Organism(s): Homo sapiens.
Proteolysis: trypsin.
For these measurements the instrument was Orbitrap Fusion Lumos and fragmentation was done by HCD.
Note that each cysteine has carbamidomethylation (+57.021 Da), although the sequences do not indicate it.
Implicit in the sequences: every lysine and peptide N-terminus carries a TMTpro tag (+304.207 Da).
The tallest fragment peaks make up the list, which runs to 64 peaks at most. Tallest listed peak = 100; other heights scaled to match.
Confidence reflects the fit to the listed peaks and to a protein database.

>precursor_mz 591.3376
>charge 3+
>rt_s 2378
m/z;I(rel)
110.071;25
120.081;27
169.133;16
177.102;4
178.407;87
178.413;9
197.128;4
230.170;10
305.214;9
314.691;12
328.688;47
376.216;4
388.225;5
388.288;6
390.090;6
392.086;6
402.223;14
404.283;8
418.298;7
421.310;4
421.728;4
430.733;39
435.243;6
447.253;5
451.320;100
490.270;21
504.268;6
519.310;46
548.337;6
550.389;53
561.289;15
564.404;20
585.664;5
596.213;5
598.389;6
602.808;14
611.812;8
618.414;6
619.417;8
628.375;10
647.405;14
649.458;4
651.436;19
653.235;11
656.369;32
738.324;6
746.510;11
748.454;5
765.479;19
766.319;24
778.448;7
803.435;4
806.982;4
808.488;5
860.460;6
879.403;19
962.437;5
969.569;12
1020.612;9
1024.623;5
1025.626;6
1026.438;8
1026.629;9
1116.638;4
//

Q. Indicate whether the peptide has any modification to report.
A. The answer is no.

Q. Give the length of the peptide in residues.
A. 10 amino acid residues.

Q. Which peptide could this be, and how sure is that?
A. VDHFGFNTVK
P(correct): 99%
Lower-ranked matches: none in contention

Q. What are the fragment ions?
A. 110.071 [imm H], 120.081 [imm F], 305.214 [tag ion], 328.688 [b(3)²⁺], 402.223 [b(4)²⁺], 404.283 [b(1)], 421.728 [b(5)-H2O²⁺], 430.733 [b(5)²⁺], 451.320 [y(1)], 504.268 [b(6)²⁺], 519.310 [b(2)], 550.389 [y(2)], 561.289 [b(7)²⁺], 585.664 [prec-NH3³⁺], 602.808 [b(8)-H2O²⁺], 611.812 [b(8)²⁺], 628.375 [a(3)], 651.436 [y(3)], 656.369 [b(3)], 748.454 [y(4)-NH3], 765.479 [y(4)], 803.435 [b(4)], 860.460 [b(5)], 969.569 [y(6)], 1116.638 [y(7)]